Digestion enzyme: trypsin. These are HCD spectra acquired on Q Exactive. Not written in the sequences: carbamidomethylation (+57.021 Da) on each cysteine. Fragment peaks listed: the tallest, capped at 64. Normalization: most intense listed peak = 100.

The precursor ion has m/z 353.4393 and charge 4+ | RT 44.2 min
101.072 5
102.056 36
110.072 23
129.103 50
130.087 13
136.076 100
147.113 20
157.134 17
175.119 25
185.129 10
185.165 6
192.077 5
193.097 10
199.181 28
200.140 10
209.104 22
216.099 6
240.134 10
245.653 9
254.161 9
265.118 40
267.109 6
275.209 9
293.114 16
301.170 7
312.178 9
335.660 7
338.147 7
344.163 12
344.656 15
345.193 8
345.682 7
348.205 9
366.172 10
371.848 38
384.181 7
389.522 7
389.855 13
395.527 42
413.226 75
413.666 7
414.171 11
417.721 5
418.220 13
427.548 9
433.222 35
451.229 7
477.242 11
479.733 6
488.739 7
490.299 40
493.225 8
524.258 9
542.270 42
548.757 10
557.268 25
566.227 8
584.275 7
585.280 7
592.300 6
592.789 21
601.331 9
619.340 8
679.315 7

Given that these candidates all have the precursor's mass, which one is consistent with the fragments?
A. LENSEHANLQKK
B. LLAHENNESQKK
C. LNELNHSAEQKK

B = LLAHENNESQKK. Matching the b and y ions to the spectrum gives 3 for A, 11 for B and 4 for C.

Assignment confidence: 0.99
Fragment ions:
101.07: imm Q
102.06: imm E
110.07: imm H
129.10: y1-18
130.09: y1-17
147.11: y1
199.18: a2
245.65: y4(2+)
275.21: y2
301.17: y5-18(2+)
338.15: int. AHE
371.85: y9(3+)
395.53: y10(3+)
433.22: y11(3+)
451.23: int. LAHE
479.73: y8-18(2+)
488.74: y8(2+)
490.30: y4
548.76: y9-17(2+)
557.27: y9(2+)
584.28: y10-17(2+)
592.79: y10(2+)
601.33: y5-18
619.34: y5